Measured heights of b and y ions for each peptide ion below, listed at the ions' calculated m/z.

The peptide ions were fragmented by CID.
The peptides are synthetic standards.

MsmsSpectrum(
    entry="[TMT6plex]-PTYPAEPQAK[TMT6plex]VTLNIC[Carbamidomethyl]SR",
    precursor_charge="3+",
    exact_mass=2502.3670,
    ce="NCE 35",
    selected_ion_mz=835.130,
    mz_array=[422.1816, 428.2707, 591.3340, 649.3086, 660.3870, 688.3867, 695.9055, 759.4238, 762.3927, 771.4401, 808.4612, 820.9742, 863.4404, 871.4981, 872.9825, 888.4664, 908.5010, 928.0401, 957.0275, 962.5088, 985.0616, 985.5192, 1038.5591, 1041.6036, 1089.0829, 1113.5778, 1121.6189, 1165.1350, 1184.6149, 1319.7667, 1390.8038, 1615.9152],
    intensity_array=[3, 7, 25, 7, 9, 3, 9, 2, 10, 27, 100, 20, 16, 10, 6, 46, 3, 10, 56, 7, 9, 12, 17, 7, 7, 4, 4, 18, 2, 4, 3, 5],
    ion=["y3", "b2", "b3", "y5", "y9^2", "b4", "y10^2", "b5", "y6", "b10^2", "y12^2", "b11^2", "y7", "b12^2", "y13^2", "b6", "y14^2", "b13^2", "y15^2", "y8", "b14^2", "b7", "y16^2", "b15^2", "y17^2", "b8", "b16^2", "b17^2", "b9", "y9", "y10", "y12"]
)

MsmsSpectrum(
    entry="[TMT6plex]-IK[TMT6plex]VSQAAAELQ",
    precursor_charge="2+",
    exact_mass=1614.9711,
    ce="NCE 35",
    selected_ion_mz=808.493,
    mz_array=[507.8392, 543.3578, 578.8763, 614.3949, 678.9162, 700.5121, 735.4583, 1014.6712, 1085.7083, 1156.7454, 1227.7825, 1273.7313, 1356.8251, 1469.9092],
    intensity_array=[3, 7, 17, 25, 100, 3, 77, 3, 3, 4, 3, 1, 5, 2],
    ion=["b5^2", "b6^2", "b7^2", "b8^2", "b9^2", "b2", "b10^2", "b5", "b6", "b7", "b8", "y10", "b9", "b10"]
)

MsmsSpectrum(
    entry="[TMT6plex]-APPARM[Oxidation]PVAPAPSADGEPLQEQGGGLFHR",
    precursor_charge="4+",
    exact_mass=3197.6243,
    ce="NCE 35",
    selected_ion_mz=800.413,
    mz_array=[301.2073, 312.1779, 361.7292, 436.2303, 459.2463, 533.3074, 547.2656, 564.7809, 568.8260, 572.3303, 621.3229, 629.3518, 652.8710, 669.8493, 686.3733, 734.3706, 743.3947, 744.9133, 762.8813, 780.4319, 820.3948, 837.9454, 855.9133, 866.4561, 871.4533, 899.4294, 930.9774, 947.9557, 966.8154, 983.4743, 1000.4959, 1008.8448, 1032.0007, 1036.0458, 1067.5193, 1100.0751, 1128.5544, 1136.6448, 1164.5964, 1165.5798, 1228.6257, 1241.6385, 1338.6913],
    intensity_array=[5, 7, 2, 2, 11, 14, 2, 7, 18, 2, 9, 7, 77, 86, 9, 2, 32, 18, 25, 48, 2, 30, 2, 16, 23, 45, 100, 7, 14, 2, 27, 27, 5, 25, 5, 11, 16, 2, 14, 5, 2, 5, 23],
    ion=["b1", "y2", "b5^2", "y8^2", "y3", "b8^2", "y15^3", "y10^2", "b9^2", "y4", "y11^2", "y5", "b11^2", "y12^2", "y6", "y13^2", "y7", "b13^2", "y14^2", "b14^2", "y15^2", "b15^2", "y16^2", "b16^2", "y8", "y17^2", "b17^2", "y18^2", "y28^3", "y19^2", "y9", "b28^3", "y20^2", "b19^2", "y21^2", "b20^2", "y10", "b9", "b21^2", "y23^2", "b22^2", "y11", "y12"]
)

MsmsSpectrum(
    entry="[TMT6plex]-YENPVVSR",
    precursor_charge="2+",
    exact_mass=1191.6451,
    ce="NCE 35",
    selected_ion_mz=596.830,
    mz_array=[175.1190, 230.6475, 262.1510, 361.2194, 393.2336, 460.2878, 522.2761, 557.3406, 636.3190, 671.3835, 733.3718, 800.4261, 832.4402, 931.5087, 1018.5406],
    intensity_array=[5, 22, 4, 4, 20, 2, 50, 34, 100, 53, 8, 34, 55, 41, 26],
    ion=["y1", "y4^2", "y2", "y3", "b1", "y4", "b2", "y5", "b3", "y6", "b4", "y7", "b5", "b6", "b7"]
)

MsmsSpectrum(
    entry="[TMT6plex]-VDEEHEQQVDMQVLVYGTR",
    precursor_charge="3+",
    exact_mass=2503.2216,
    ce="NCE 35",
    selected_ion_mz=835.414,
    mz_array=[276.1666, 329.2386, 333.1881, 420.2085, 444.2656, 484.7298, 496.2514, 548.7590, 573.3082, 591.3028, 595.3198, 612.7883, 640.8370, 662.3226, 702.3508, 704.8663, 708.4039, 719.8360, 768.8956, 785.3563, 807.4723, 839.4097, 849.3856, 898.9197, 901.9464, 935.5309, 955.4618, 966.4677, 968.4523, 1004.9960, 1030.9889, 1066.5714, 1086.5277, 1088.5024, 1096.5109, 1165.5623, 1181.5983, 1224.5695, 1280.6667, 1323.6378, 1408.7253, 1438.6648, 1536.7839],
    intensity_array=[2, 2, 8, 18, 20, 14, 32, 27, 20, 4, 28, 94, 4, 49, 25, 9, 37, 100, 3, 27, 29, 7, 45, 63, 8, 20, 42, 9, 20, 26, 3, 24, 8, 2, 7, 7, 43, 2, 16, 2, 7, 1, 2],
    ion=["y2", "b1", "y3", "b5^2", "b2", "b6^2", "y4", "b7^2", "b3", "y10^2", "y5", "b8^2", "y11^2", "b9^2", "b4", "y12^2", "y6", "b10^2", "y13^2", "b11^2", "y7", "b5", "b12^2", "b13^2", "y15^2", "y8", "b14^2", "y16^2", "b6", "b15^2", "y17^2", "y9", "b16^2", "y18^2", "b7", "b18^2", "y10", "b8", "y11", "b9", "y12", "b10", "y13"]
)

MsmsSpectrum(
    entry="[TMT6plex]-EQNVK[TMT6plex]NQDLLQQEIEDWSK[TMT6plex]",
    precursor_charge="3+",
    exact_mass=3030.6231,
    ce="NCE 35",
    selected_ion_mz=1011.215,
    mz_array=[359.2128, 376.2757, 463.3078, 487.2714, 503.7740, 529.3240, 586.3454, 601.3143, 632.3246, 649.3871, 650.3747, 696.3538, 700.3827, 707.8882, 752.8959, 764.4140, 809.4379, 820.9722, 866.9514, 885.0015, 893.4566, 930.9807, 949.0308, 988.0021, 1013.5521, 1057.6406, 1070.0941, 1134.6155, 1135.5833, 1166.6311, 1171.6836, 1192.1289, 1216.1653, 1263.6418, 1273.1868, 1285.1686, 1299.7421, 1328.6846, 1391.7004, 1414.7690, 1504.7845, 1527.8531, 1617.8685, 1640.9371, 1732.8955, 1768.9957],
    intensity_array=[3, 15, 11, 4, 1, 3, 4, 4, 4, 46, 20, 1, 7, 100, 1, 45, 1, 41, 3, 32, 31, 3, 22, 12, 11, 5, 12, 23, 20, 9, 3, 61, 4, 11, 3, 5, 4, 4, 9, 5, 5, 4, 12, 4, 1, 3],
    ion=["b1", "y1", "y2", "b2", "y6^2", "b5^2", "b6^2", "b3", "y8^2", "y3", "b7^2", "y9^2", "b4", "b8^2", "y10^2", "y4", "y11^2", "b10^2", "y12^2", "b11^2", "y5", "y13^2", "b12^2", "y14^2", "b13^2", "b5", "b14^2", "b15^2", "y7", "y15^2", "b6", "b16^2", "y16^2", "y8", "y17^2", "b17^2", "b7", "b18^2", "y9", "b8", "y10", "b9", "y11", "b10", "y12", "b11"]
)

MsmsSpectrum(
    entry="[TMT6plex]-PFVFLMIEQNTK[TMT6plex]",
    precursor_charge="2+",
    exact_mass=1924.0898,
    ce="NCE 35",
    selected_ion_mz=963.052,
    mz_array=[376.2757, 474.2914, 477.3234, 481.2794, 546.7997, 573.3598, 591.3663, 603.3417, 719.4249, 720.4282, 726.4101, 799.9443, 833.5123, 848.4675, 964.5527, 1077.6368, 1092.5920, 1205.6761, 1206.6794, 1334.7380, 1352.7445, 1448.7809, 1451.8130, 1549.8286, 1598.8813],
    intensity_array=[77, 35, 18, 6, 12, 56, 21, 10, 39, 71, 3, 14, 100, 66, 9, 43, 65, 44, 50, 13, 68, 4, 4, 16, 8],
    ion=["y1", "b2", "y2", "y6^2", "y7^2", "b3", "y3", "y8^2", "y4", "b4", "y10^2", "y11^2", "b5", "y5", "b6", "b7", "y7", "y8", "b8", "b9", "y9", "b10", "y10", "b11", "y11"]
)

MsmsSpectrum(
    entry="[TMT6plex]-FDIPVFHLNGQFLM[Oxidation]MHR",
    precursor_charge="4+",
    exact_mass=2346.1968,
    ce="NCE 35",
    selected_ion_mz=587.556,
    mz_array=[175.1190, 295.6305, 312.1779, 377.2386, 421.5426, 425.7068, 443.2184, 467.2289, 489.7361, 492.2656, 516.2517, 518.2468, 543.3027, 549.2745, 575.2682, 581.6254, 590.2537, 599.8447, 605.3496, 619.3201, 631.8102, 656.8662, 657.6624, 685.3770, 700.3397, 702.4024, 703.3378, 725.0356, 749.4062, 773.8739, 801.4708, 822.9404, 850.4062, 871.9345, 879.4825, 948.5392, 953.0002, 1018.5204],
    intensity_array=[2, 2, 7, 8, 2, 5, 19, 15, 5, 44, 15, 5, 34, 13, 19, 1, 2, 12, 33, 44, 22, 9, 3, 13, 34, 13, 26, 9, 98, 34, 26, 100, 10, 14, 17, 17, 3, 5],
    ion=["y1", "y4^2", "y2", "b1", "y10^3", "y6^2", "y3", "y11^3", "y7^2", "b2", "y12^3", "y8^2", "b7^2", "y13^3", "y9^2", "y14^3", "y4", "b8^2", "b3", "y15^3", "y10^2", "b9^2", "y16^3", "b10^2", "y11^2", "b4", "y5", "b16^3", "b11^2", "y12^2", "b5", "b12^2", "y6", "y14^2", "b13^2", "b6", "b14^2", "b15^2"]
)

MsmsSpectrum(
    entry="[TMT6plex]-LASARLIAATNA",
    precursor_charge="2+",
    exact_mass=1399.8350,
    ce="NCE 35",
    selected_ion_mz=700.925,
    mz_array=[305.1456, 343.2543, 376.1827, 414.2914, 415.2481, 421.2765, 447.2198, 477.8185, 494.2827, 501.3234, 513.3371, 529.8013, 548.8557, 560.3038, 572.3605, 599.3795, 656.4009, 673.3879, 728.4617, 829.4890, 841.5457, 900.5261, 954.6298, 987.5582, 1025.6669, 1058.5953, 1096.7040, 1197.7517],
    intensity_array=[2, 14, 1, 10, 2, 5, 3, 7, 2, 5, 19, 2, 23, 3, 7, 46, 100, 6, 3, 4, 2, 8, 12, 14, 8, 29, 12, 5],
    ion=["y3", "b1", "y4", "b2", "y8^2", "b6^2", "y5", "b7^2", "y10^2", "b3", "b8^2", "y11^2", "b9^2", "y6", "b4", "b10^2", "b11^2", "y7", "b5", "y8", "b6", "y9", "b7", "y10", "b8", "y11", "b9", "b10"]
)

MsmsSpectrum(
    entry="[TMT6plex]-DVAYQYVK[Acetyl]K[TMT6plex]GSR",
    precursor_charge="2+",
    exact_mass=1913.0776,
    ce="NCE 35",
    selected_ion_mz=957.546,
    mz_array=[319.1725, 345.1971, 444.2656, 473.3058, 515.3027, 554.8375, 618.8668, 619.8346, 676.4304, 678.3660, 700.3984, 735.9169, 806.4246, 826.9742, 846.5359, 870.4902, 945.6043, 969.4879, 1068.5563, 1108.6676, 1236.7262, 1238.6619, 1399.7896, 1470.8267, 1569.8950, 1595.9198, 1652.9412, 1739.9733],
    intensity_array=[10, 100, 79, 7, 90, 2, 11, 16, 41, 59, 31, 8, 72, 22, 66, 58, 30, 31, 29, 62, 36, 51, 25, 29, 10, 4, 3, 11],
    ion=["y3", "b1", "b2", "y6^2", "b3", "y7^2", "y8^2", "b8^2", "y4", "b4", "y9^2", "y10^2", "b5", "b10^2", "y5", "b11^2", "y6", "b6", "b7", "y7", "y8", "b8", "y9", "y10", "y11", "b9", "b10", "b11"]
)

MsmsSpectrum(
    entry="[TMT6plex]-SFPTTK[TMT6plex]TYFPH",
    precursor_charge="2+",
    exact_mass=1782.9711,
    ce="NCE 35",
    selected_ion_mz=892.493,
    mz_array=[317.2022, 400.1979, 464.2707, 560.8420, 611.3658, 660.8611, 662.3711, 664.3090, 692.8975, 734.3953, 763.4188, 766.4317, 814.9581, 1021.5668, 1120.6766, 1122.6145, 1221.7244, 1223.6622, 1320.7150, 1384.7877, 1467.7833, 1531.8561, 1628.9088],
    intensity_array=[3, 1, 8, 1, 7, 2, 2, 2, 39, 3, 2, 100, 13, 2, 3, 2, 3, 1, 13, 8, 3, 16, 2],
    ion=["b1", "y3", "b2", "b6^2", "b7^2", "y9^2", "b4", "y5", "b8^2", "y10^2", "b5", "b9^2", "b10^2", "y6", "b6", "y7", "b7", "y8", "y9", "b8", "y10", "b9", "b10"]
)

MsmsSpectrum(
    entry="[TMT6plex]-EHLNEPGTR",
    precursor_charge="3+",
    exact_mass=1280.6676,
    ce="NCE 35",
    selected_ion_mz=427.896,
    mz_array=[175.1190, 215.6241, 248.6395, 276.1666, 280.1454, 305.1815, 333.1881, 337.1668, 359.2128, 362.2030, 393.7089, 430.2408, 462.2383, 475.2507, 496.2717, 503.7614, 554.2852, 559.2834, 609.3558, 673.3264, 723.3987, 786.4105, 852.4413],
    intensity_array=[9, 17, 16, 2, 1, 19, 12, 1, 8, 100, 13, 3, 1, 3, 89, 3, 3, 30, 25, 39, 2, 2, 6],
    ion=["y1", "y4^2", "b2^2", "y2", "y5^2", "b3^2", "y3", "y6^2", "b1", "b4^2", "y7^2", "y4", "y8^2", "b6^2", "b2", "b7^2", "b8^2", "y5", "b3", "y6", "b4", "y7", "b5"]
)